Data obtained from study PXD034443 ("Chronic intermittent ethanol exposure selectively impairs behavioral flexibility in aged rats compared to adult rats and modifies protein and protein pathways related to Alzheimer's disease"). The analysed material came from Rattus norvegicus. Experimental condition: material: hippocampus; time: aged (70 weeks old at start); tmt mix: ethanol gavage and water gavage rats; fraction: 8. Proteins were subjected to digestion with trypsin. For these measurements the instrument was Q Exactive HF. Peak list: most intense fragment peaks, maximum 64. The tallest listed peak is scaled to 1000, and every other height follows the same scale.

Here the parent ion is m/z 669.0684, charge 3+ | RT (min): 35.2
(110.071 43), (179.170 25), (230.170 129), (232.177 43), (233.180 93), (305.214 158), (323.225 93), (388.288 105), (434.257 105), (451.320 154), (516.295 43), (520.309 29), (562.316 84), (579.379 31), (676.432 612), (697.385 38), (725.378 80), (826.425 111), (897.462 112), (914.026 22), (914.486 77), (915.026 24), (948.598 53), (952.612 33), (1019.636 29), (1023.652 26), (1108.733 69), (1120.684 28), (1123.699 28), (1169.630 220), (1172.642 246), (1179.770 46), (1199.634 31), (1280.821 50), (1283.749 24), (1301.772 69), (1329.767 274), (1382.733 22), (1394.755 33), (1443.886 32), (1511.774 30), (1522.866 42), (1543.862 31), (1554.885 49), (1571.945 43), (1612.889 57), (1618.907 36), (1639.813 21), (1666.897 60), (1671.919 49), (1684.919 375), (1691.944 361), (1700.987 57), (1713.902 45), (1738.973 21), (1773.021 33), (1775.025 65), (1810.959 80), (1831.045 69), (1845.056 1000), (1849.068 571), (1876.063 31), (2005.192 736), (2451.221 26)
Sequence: [TMTpro]-EQYTAK[TMTpro]PQK[TMTpro] (99%)
Modifications: a TMTpro tag on the N-terminus, a TMTpro tag on K6 and a TMTpro tag on K9
Mass error: +0.4 ppm
Bonds covered: 8 of 8
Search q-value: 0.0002
Peak annotations: 451.320 = y(1), 579.379 = y(2), 676.432 = y(3), 1108.733 = y(4), 1179.770 = y(5), 1280.821 = y(6), 1443.886 = y(7), 1571.945 = y(8), 434.257 = b(1), 562.316 = b(2), 725.378 = b(3), 826.425 = b(4), 897.462 = b(5), 1329.767 = b(6), 1554.885 = b(8), 697.385 = a(3), 1301.772 = a(6), 2005.192 = precursor, 305.214 = tag ion